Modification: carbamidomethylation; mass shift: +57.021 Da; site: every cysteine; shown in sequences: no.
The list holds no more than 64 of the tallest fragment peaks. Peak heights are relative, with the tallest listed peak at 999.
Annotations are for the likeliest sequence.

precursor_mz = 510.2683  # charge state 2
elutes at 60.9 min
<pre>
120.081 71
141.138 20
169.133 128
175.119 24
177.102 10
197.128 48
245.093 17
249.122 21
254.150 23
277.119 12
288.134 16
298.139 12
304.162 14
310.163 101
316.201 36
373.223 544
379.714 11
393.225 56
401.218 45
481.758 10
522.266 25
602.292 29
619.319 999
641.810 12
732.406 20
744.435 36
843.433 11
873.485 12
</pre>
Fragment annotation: F immonium = 120.081, internal-T(-18.01)I-CO = 169.133, y1+ = 175.119, a2+ = 177.102, internal-T(-18.01)I = 197.128, b3+ = 288.134, internal-PEA = 298.139, y5++ = 310.163, a4+ = 373.223, y3+ = 393.225, b4+ = 401.218, y8++ = 481.758, y4+ = 522.266, y5-NH3+ = 602.292, y5+ = 619.319, y6+ = 732.406
Top hit: GFT(-18.01)IPEAFR
Certainty: strong, 85%
Modifications: dehydration on T3
Molecular formula: C49H70N12O12
Calculated mass: 1018.5236 Da
Matched intensity: 91%
Protein match: Chloride intracellular channel protein 1 (CLIC1, O00299)
Residues: 196-204
Protein's organism: Homo sapiens
Observed mass: 1018.522 Da
Stretches of unproven order: F2-T3, A7-F8

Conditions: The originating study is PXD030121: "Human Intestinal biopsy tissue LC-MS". The sample was taken from Homo sapiens. Recorded for this sample: material: colon biopsy tissue; clinical group: severe ulcerative colitis; treatment: none (no infliximab history). Enzymatic digestion was performed using trypsin. Run on Orbitrap Exploris 480, fragmented with HCD.